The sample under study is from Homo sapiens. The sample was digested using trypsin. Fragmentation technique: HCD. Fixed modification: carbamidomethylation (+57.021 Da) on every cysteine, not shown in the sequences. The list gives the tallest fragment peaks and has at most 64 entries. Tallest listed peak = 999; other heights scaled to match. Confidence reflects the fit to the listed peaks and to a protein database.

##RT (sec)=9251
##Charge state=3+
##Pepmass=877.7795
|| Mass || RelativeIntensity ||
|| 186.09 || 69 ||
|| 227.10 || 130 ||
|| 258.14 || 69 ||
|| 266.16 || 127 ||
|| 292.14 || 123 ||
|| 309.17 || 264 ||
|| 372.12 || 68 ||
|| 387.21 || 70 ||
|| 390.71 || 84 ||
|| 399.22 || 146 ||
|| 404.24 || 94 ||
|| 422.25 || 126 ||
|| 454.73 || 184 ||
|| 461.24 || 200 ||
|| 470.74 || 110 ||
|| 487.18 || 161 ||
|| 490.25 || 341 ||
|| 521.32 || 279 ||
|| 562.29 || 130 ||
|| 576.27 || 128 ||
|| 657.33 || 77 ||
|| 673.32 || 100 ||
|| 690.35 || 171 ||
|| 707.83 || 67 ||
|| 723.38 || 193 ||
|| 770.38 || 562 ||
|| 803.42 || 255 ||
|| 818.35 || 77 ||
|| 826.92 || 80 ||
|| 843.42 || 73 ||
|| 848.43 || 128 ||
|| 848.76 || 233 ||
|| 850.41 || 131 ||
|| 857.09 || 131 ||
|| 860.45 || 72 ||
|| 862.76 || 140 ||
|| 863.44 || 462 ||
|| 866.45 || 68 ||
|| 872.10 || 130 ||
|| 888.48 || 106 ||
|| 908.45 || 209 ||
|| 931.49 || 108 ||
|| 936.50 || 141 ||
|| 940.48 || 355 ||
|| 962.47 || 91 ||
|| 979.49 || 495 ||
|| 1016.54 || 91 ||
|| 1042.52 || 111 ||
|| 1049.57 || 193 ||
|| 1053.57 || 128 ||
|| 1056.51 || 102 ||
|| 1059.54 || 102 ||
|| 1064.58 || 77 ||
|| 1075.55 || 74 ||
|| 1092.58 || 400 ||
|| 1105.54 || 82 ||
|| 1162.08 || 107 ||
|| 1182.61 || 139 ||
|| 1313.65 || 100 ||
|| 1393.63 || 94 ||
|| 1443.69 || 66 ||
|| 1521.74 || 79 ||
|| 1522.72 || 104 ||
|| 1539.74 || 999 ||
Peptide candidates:
1. [Carbamyl]-HKLVSDGQALPEMEIHLQTNAEK, probability 99%
Modifications: carbamylation on the N-terminus
Formula: C112H183N33O38S
Mass error: +1.7 ppm
Explained intensity: 70%
Order not shown by the fragments: H1-K2, S5-D6, P11-E12, N20-K23
Fragment annotation: 186.09 (internal GQ), 227.10 (internal PE), 258.14 (y2-H2O), 292.14 (b2-NH3), 309.17 (b2), 390.71 (b7²⁺), 404.24 (b3-H2O), 422.25 (b3), 454.73 (b8²⁺), 461.24 (y4), 470.74 (y8²⁺), 487.18 (internal PEME), 490.25 (b9²⁺), 521.32 (b4), 562.29 (y5), 657.33 (y11²⁺), 673.32 (y6-NH3), 690.35 (y6), 723.38 (b6), 770.38 (y13²⁺), 803.42 (y7), 826.92 (y14²⁺), 872.10 (p-NH3³⁺), 908.45 (b8), 940.48 (y8), 962.47 (b9-NH3), 979.49 (b9), 1053.57 (y9), 1064.58 (a10), 1075.55 (b10-NH3), 1092.58 (b10), 1105.54 (y20²⁺), 1162.08 (y21²⁺), 1182.61 (y10), 1313.65 (y11), 1521.74 (y13-H2O), 1522.72 (y13-NH3), 1539.74 (y13)